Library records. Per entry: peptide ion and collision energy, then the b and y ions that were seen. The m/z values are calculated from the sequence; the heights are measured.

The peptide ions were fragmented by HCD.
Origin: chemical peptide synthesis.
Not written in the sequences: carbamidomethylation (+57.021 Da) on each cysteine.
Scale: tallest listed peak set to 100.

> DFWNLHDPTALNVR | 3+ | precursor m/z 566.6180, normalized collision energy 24
251.161 2 <y4++>; 263.103 15 <b2+>;
286.679 1 <y5++>; 385.730 6 <y7++>;
388.230 8 <y3+>; 449.182 3 <b3+>;
501.314 11 <y4+>; 511.773 9 <y9++>;
563.751 2 <b9++>; 568.315 9 <y10++>;
572.352 14 <y5+>; 599.270 1 <b10++>;
625.336 30 <y11++>; 673.399 3 <y6+>;
718.376 100 <y12++>; 770.452 10 <y7+>;
885.479 4 <y8+>; 928.395 2 <b7+>;
1022.538 1 <y9+>

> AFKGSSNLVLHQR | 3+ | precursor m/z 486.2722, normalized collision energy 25
175.119 7 <y1+>; 219.113 10 <b2+>;
220.622 11 <y3++>; 277.164 17 <y4++>;
303.178 14 <y2+>; 326.698 13 <y5++>;
346.672 7 <b7++>; 347.208 3 <b3+>;
383.240 4 <y6++>; 403.214 15 <b8++>;
404.229 1 <b4+>; 440.236 48 <y3+>;
452.748 7 <b9++>; 483.778 6 <y8++>;
491.261 1 <b5+>; 509.290 2 <b10++>;
527.294 7 <y9++>; 553.320 100 <y4+>;
555.804 99 <y10++>; 577.819 3 <b11++>;
578.293 1 <b6+>; 619.852 87 <y11++>;
652.389 34 <y5+>; 692.336 27 <b7+>;
693.386 4 <y12++>; 765.473 3 <y6+>;
805.420 30 <b8+>; 904.489 8 <b9+>;
1017.573 2 <b10+>

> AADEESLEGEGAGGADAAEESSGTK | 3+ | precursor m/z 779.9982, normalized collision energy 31
143.081 32 <b2+>; 147.113 2 <y1+>;
240.127 2 <y5++>; 258.108 50 <b3+>;
305.182 2 <y3+>; 387.151 21 <b4+>;
392.214 4 <y4+>; 440.206 5 <y9++>;
479.246 9 <y5+>; 516.194 22 <b5+>;
603.226 17 <b6+>; 608.289 10 <y6+>;
716.310 16 <b7+>; 737.331 16 <y7+>;
808.368 21 <y8+>; 845.352 20 <b8+>;
879.405 10 <y9+>; 902.374 10 <b9+>;
976.422 100 <y21++>; 994.432 13 <y10+>;
1031.416 9 <b10+>; 1065.469 4 <y11+>;
1088.438 15 <b11+>; 1122.491 4 <y12+>;
1159.475 4 <b12+>; 1179.512 11 <y13+>;
1273.518 4 <b14+>; 1307.571 2 <y15+>